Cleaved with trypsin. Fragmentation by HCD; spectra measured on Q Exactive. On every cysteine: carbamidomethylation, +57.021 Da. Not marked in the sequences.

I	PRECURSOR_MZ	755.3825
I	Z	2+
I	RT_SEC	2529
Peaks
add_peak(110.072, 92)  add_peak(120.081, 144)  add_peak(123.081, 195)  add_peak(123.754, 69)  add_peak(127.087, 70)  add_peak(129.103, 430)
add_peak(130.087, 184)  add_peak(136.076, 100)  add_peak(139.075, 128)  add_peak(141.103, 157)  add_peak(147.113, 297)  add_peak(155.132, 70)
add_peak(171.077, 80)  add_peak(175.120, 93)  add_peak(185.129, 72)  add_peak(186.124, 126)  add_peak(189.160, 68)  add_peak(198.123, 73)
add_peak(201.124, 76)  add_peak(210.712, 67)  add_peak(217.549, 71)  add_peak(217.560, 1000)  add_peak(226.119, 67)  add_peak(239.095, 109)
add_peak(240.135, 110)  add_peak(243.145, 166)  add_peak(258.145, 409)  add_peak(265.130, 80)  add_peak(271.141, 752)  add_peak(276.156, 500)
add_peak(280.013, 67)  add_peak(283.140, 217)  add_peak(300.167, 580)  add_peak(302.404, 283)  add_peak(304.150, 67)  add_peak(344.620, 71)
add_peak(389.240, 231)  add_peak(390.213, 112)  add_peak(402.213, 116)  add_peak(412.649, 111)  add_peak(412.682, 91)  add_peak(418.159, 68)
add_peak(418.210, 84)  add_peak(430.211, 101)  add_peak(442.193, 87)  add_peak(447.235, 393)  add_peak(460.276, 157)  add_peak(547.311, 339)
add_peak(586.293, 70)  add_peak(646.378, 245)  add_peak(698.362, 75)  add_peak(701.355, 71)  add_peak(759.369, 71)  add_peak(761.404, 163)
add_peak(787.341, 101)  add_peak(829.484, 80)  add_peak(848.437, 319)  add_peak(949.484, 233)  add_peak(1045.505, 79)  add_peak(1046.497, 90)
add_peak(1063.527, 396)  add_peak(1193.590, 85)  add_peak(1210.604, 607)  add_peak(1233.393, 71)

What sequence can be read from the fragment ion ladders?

The precursor at m/z 755.3825, charge 2+, has a neutral mass of 1508.750 Da.

With water plus a proton (19.018) as the starting point, the y ladder from the C-terminus reads:
y1 147.113: +128.095 = K
y2 276.156: +129.043 = E
y3 389.240: +113.084 = L/I
y4 460.276: +71.036 = A
y5 547.311: +87.035 = S
y6 646.378: +99.067 = V
y7 761.404: +115.026 = D
y8 848.437: +87.033 = S
y9 949.484: +101.047 = T
y10 1063.527: +114.043 = N
y11 1210.604: +147.077 = F
From: last y ion; to: whole peptide (MH+); difference: 299.15 = a gap consistent with L/I + W

b series, N-terminal end first, starting from the mass of a proton (1.007):
b2 300.167: +299.160 = a gap consistent with L/I + W
b3 447.235: +147.068 = F

These singly charged ions give only part of the sequence: <gap 299.160>FNTSDVSALEK. Read L as L or I.

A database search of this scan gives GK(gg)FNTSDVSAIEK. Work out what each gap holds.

Gap 299.160 -> GK(gg) (299.159)
The peptide's calculated mass is 1508.747 Da.

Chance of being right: 0.99
Assigned peaks: 120.081 (immonium F) | 129.103 (y1-H2O) | 130.087 (y1-NH3) | 147.113 (y1) | 185.129 (int(AI)) | 258.145 (y2-H2O) | 276.156 (y2) | 283.140 (b2-NH3) | 300.167 (b2) | 389.240 (y3) | 390.213 (int(K(gg)F)) | 418.159 (int(NTSD)) | 430.211 (b3-NH3) | 447.235 (b3) | 460.276 (y4) | 547.311 (y5) | 646.378 (y6) | 761.404 (y7) | 848.437 (y8) | 949.484 (y9) | 1046.497 (y10-NH3) | 1063.527 (y10) | 1210.604 (y11)